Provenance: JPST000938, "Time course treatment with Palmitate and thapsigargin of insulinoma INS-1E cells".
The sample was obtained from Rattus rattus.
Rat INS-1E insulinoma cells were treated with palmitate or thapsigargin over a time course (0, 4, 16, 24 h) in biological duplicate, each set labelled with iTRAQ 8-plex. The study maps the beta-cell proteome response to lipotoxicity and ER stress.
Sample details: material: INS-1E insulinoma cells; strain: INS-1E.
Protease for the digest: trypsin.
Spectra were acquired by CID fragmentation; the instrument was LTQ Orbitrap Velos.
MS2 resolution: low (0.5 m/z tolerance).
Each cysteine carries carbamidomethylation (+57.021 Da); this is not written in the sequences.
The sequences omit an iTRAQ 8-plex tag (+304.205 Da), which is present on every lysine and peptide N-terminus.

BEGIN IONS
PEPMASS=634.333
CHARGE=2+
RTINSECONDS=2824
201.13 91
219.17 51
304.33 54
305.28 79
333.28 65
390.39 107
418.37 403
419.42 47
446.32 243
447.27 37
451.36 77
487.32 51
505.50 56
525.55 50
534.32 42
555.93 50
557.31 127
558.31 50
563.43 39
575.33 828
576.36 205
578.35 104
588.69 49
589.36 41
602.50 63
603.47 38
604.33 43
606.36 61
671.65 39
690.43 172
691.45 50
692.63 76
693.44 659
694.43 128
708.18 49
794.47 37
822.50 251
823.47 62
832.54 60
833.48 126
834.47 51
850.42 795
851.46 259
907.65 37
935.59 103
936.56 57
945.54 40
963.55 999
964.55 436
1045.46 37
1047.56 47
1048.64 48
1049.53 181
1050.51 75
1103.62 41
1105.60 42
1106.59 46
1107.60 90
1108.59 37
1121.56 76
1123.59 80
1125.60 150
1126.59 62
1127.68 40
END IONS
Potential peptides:
1) ICDEITGR [very strong, 99%]
Mods: only the fixed ones | Molecular formula: C45[13C]7H90N15[15N]O18S | Calculated mass: 1266.6545 Da | Explained intensity: 57% | Bonds covered: 5 of 7 | Observed mass: 1266.651 Da | Order taken from the database: T6-R8
Ion assignments: 333.28 = y3, 390.39 = a1, 418.37 = b1, 419.42 = b1 13C, 446.32 = y4, 447.27 = y4 13C, 557.31 = y5-H2O, 575.33 = y5, 576.36 = y5 13C, 578.35 = b2, 690.43 = y6, 691.45 = y6 13C, 693.44 = b3, 694.43 = b3 13C, 794.47 = a4, 822.50 = b4, 823.47 = b4 13C, 833.48 = y7-NH3, 834.47 = y7-NH3 13C, 850.42 = y7, 851.46 = y7 13C, 935.59 = b5, 936.56 = b5 13C